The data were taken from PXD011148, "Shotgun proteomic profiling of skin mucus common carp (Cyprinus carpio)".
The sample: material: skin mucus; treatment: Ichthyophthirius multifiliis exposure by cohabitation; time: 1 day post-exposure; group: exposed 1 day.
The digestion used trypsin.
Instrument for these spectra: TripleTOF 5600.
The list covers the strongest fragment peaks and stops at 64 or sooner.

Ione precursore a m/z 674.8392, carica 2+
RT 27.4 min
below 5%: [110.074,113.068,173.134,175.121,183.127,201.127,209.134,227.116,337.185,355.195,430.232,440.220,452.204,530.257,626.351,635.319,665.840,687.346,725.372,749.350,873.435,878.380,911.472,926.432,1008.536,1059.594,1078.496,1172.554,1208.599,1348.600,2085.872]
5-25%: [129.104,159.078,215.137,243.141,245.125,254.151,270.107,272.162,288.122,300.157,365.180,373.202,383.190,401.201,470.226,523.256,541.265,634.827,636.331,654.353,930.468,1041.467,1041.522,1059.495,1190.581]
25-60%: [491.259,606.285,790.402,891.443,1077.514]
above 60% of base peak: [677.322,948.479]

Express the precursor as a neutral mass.
By the relation M = (m/z − 1.00728) × 2, M is 1347.664 Da.

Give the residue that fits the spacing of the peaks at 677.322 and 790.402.
A difference of 113.080 is observed; it matches leucine or isoleucine (L/I), residue mass 113.084.

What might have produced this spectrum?
ASLEGTLADTQSR (high, 99%)

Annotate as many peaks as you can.
948.48 y9; 677.32 y6; 1077.51 y10; 790.40 y7; 606.29 y5; 491.26 y4; 891.44 y8; 254.15 b3-H2O; 930.47 y9-H2O; 1059.50 y10-H2O; 401.20 b4; 541.27 b6-H2O; 272.16 b3; 215.14 internal-TL; 1190.58 y11; 654.35 b7-H2O; 300.16 internal-LEG; 159.08 b2; 245.13 y2-NH3; 383.19 b4-H2O; 873.44 y8-H2O; 440.22 b5-H2O; 530.26 y10-H2O²⁺; 725.37 b8-H2O; 665.84 prec-H2O²⁺; 175.12 y1

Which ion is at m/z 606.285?
m/z 606.285: y5, the last 5 residues (DTQSR), charge 1+.

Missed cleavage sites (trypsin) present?
The peptide contains none.

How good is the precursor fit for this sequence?
Calculated m/z 674.8388 implies an error of +0.6 ppm.

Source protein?
Keratin, type I cytoskeletal 13-like (LOC109106327, A0A8C2KHW3), residues 352 to 364 (shared; other genes: 2).